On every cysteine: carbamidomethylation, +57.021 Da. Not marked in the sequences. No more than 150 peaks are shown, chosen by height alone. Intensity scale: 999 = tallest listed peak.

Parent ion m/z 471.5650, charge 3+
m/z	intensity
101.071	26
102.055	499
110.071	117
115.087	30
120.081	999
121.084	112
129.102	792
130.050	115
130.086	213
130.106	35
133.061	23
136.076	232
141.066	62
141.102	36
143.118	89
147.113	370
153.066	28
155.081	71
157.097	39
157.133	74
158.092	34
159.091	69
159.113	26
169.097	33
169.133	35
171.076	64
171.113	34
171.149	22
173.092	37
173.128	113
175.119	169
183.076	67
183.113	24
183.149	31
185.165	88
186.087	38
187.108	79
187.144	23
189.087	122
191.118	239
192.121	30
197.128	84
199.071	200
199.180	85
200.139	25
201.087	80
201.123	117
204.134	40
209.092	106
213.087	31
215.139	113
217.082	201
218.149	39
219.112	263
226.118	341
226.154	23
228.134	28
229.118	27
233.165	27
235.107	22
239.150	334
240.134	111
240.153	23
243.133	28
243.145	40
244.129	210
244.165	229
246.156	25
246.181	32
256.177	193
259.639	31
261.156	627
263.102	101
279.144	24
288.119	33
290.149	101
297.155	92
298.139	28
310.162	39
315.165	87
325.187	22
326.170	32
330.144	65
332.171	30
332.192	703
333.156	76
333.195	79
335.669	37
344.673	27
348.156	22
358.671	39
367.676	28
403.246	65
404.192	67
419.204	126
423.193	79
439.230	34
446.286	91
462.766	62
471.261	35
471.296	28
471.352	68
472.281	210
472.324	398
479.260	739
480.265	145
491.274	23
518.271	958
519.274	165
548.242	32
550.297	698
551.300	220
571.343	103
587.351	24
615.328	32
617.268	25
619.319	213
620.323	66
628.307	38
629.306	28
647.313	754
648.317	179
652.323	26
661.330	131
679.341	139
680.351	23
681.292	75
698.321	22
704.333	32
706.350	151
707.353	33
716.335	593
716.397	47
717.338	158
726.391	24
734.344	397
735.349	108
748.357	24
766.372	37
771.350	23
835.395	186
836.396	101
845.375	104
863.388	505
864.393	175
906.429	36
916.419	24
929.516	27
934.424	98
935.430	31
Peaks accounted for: 147.11 is y1, 261.16 is y2, 332.19 is y3, 479.26 is y4, 240.13 is y4++, 550.30 is y5, 679.34 is y6, 766.37 is y7, 256.18 is b2, 403.25 is b3, 518.27 is b4, 259.64 is b4++, 647.31 is b5, 734.34 is b6, 367.68 is b6++, 863.39 is b7, 934.42 is b8, 129.10 is y1-H2O, 130.09 is y1-NH3, 243.15 is y2-H2O, 244.13 is y2-NH3, 315.17 is y3-NH3, 661.33 is y6-H2O, 748.36 is y7-H2O, 239.15 is b2-NH3, 120.08 is b2-NH3++, 716.34 is b6-H2O, 358.67 is b6-H2O++, 845.38 is b7-H2O, 423.19 is b7-H2O++, 916.42 is b8-H2O, 619.32 is a5, 706.35 is a6, 835.40 is a7, 906.43 is a8, 158.09 is internal-AN-CO, 173.09 is internal-EA-CO, 183.08 is internal-EA-H2O, 186.09 is internal-AN, 189.09 is internal-ES-CO, 191.12 is internal-AF-CO, 199.07 is internal-ES-H2O, 201.09 is internal-EA, 217.08 is internal-ES, 219.11 is internal-AF, 235.11 is internal-FD-CO, 263.10 is internal-FD, 288.12 is internal-SEA, 290.15 is internal-AFA, 330.14 is internal-EAF-H2O, 333.16 is internal-FAN, 348.16 is internal-EAF, 404.19 is internal-AFAN, 419.20 is internal-RFD, 548.24 is internal-RFDE, 102.06 is Imm-E, 130.11 is y1-H2O M+1, 192.12 is internal-AF-CO M+1, 240.15 is b2-NH3 M+1, 333.20 is y3 M+1, 480.27 is y4 M+1, 519.27 is b4 M+1, 551.30 is y5 M+1, 620.32 is a5 M+1, 648.32 is b5 M+1, 707.35 is a6 M+1, 717.34 is b6-H2O M+1, 735.35 is b6 M+1, 836.40 is a7 M+1, 864.39 is b7 M+1, 935.43 is b8 M+1
Sequence: VRFDESEAFANK (0.99)
PTMs: none | Elemental formula: C62H93N17O21 | Mass error: -0.0 ppm | Intensity explained: 74% | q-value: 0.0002 | Precursor neutral mass: 1411.673 Da

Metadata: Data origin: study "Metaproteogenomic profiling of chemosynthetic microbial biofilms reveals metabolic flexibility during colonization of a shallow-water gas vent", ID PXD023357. Proteins were cut into peptides with trypsin.